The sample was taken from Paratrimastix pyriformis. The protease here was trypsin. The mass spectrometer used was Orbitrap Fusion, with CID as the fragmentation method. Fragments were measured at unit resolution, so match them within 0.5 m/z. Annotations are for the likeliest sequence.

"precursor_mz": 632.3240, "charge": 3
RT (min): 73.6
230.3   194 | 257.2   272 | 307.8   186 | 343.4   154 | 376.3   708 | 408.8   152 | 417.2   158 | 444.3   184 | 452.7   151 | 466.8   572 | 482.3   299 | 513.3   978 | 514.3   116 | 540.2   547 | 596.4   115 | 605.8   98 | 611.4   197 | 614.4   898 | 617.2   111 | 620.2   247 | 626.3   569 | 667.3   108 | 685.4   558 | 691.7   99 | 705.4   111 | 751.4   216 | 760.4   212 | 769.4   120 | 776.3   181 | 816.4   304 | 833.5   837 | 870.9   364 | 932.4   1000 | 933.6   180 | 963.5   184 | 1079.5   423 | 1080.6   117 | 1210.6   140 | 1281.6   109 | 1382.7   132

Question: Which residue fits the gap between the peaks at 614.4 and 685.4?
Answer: Observed difference: 71.0. Matching residue: alanine (A). Residue mass: 71.0.

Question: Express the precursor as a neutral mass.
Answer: Result 1893.950 Da; calc: (m/z − 1.00728) × 3.

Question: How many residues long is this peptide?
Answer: 13 amino acid residues.

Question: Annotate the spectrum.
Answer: y1 +K(tmt) = 376.3 | y2 +H = 513.3 | y2++ = 257.2 | y3 +T = 614.4 | y3++ = 307.8 | y4 +A = 685.4 | y4++ = 343.4 | y5 +M = 816.4 | y6 +F = 963.5 | y6++ = 482.3 | b4 = 705.4 | b5 +A = 776.3 | b6 +G = 833.5 | b6++ = 417.2 | b7 +V = 932.4 | b7++ = 466.8 | b8 +F = 1079.5 | b8++ = 540.2 | b9 +M = 1210.6 | b9++ = 605.8 | b10 +A = 1281.6 | b11 +T = 1382.7 | b11++ = 691.7 | y4-H2O = 667.3 | b12-H2O++ = 751.4 | a3 = 620.2 | precursor-H2O+++ = 626.3 | y2 isotope = 514.3 | b7 isotope = 933.6 | b8 isotope = 1080.6

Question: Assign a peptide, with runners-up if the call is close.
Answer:
1) (tmt)-EEC(cam)GAGVFMATHK(tmt) (prob. 99%)

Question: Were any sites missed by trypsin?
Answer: No.

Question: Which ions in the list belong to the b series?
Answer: b4, b5, b6, b7, b8, b9, b10 and b11.

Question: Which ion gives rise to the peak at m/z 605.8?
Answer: It is b9++ at m/z 605.8: the first 9 residues (EECGAGVFM), charge 2+.

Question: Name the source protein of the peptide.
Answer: 40S ribosomal protein S27a (PAPYR_4558, A0ABQ8UM12), residues 68 to 80.